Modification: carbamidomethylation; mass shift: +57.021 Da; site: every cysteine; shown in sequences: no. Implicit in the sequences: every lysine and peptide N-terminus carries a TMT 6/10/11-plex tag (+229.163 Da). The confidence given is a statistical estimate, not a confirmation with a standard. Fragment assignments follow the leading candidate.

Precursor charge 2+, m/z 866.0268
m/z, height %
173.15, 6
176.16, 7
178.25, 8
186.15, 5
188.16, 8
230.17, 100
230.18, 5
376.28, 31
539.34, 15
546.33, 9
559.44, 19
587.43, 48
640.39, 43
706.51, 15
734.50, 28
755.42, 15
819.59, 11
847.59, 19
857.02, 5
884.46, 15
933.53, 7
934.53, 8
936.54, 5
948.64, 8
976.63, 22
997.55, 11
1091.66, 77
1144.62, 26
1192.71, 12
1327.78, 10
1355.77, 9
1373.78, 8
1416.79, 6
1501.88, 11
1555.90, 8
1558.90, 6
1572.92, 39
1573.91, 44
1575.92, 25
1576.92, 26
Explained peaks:
230.17	cleaved tag
1091.66	b5
587.43	b1
640.39	y3
376.28	y1
734.50	b2
1144.62	y7
976.63	b4
559.44	a1
847.59	b3
755.42	y4
706.51	a2
539.34	y2
884.46	y5
1192.71	b6
819.59	a3
997.55	y6
1327.78	a7
546.33	b5^2
1355.77	b7
948.64	a4
857.02	precursor-H2O^2
Best match: KFIEDTYK (0.99)
Calculated mass: 1730.0223 Da
Mass error: +9.7 ppm
Bond coverage: 7 of 7
Source protein: Lipoprotein (Dhaf_1485, B8FP12)
Position in protein: 267-274
Organism: Desulfitobacterium hafniense
Neutral mass: 1730.039 Da

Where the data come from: Organism(s): Desulfitobacterium hafniense DCB-2. Sample conditions: strain: DCB-2; material: cells; extract: OFF-Gel peptide fraction; fraction: 07. Digestion of the proteins employed trypsin. The fragmentation method was HCD, and the measurements were made on Orbitrap Fusion Lumos.